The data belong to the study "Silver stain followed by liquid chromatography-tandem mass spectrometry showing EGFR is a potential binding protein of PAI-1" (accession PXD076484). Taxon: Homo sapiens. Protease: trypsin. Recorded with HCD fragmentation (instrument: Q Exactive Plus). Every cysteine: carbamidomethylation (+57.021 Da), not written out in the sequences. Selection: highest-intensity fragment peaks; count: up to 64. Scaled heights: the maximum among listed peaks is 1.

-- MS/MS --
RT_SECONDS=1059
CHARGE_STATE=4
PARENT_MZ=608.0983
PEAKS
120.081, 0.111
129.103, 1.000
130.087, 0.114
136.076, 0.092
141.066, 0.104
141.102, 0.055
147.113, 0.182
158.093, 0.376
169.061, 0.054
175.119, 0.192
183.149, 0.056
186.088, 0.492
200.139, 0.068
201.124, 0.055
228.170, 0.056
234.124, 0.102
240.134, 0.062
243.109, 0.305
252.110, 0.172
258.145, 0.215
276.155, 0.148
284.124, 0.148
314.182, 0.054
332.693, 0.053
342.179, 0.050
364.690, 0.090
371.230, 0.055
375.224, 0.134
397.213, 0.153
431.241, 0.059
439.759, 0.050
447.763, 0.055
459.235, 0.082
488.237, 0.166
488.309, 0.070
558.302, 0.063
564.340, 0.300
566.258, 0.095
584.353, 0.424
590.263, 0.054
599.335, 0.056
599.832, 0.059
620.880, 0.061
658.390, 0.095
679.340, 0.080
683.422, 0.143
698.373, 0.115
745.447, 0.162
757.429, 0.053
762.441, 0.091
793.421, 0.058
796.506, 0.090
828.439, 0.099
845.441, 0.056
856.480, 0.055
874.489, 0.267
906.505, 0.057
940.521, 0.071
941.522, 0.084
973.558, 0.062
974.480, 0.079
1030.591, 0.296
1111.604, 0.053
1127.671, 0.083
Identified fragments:
- 175.119: y1+
- 584.353: y5+
- 683.422: y6+
- 796.506: y7+
- 1127.671: y10+
- 564.340: y10++
- 620.880: y11++
- 762.441: y14++
- 228.170: b2+
- 332.693: b6++
- 793.421: b7+
- 397.213: b7++
- 906.505: b8+
- 158.093: y1-NH3+
- 284.124: internal-PAD
- 371.230: internal-KLE
Best match: VKLEGHELPADLPPHLVPPSKR
Certainty: 90%
Modifications: none | Formula: C111H181N31O30 | Calculated mass: 2428.3591 Da | Precursor error: +2.1 ppm | Intensity explained: 28% | Backbone bonds with an ion: 10 of 21 | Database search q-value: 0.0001 | Protein match: EH domain-containing protein 1 (EHD1, Q9H4M9) | Position in protein: 510-531 | Species: Homo sapiens | Precursor neutral mass: 2428.364 Da
Likely interfering peptide: NAGVEGSLIVEK (2+, m/z 608.33): y1+ 147.113, b2+ 186.088, b3+ 243.109, y2+ 276.155, b4+ 342.179, y3+ 375.224, y4+ 488.309, y7+ 745.447, y8+ 874.489, y9+ 973.558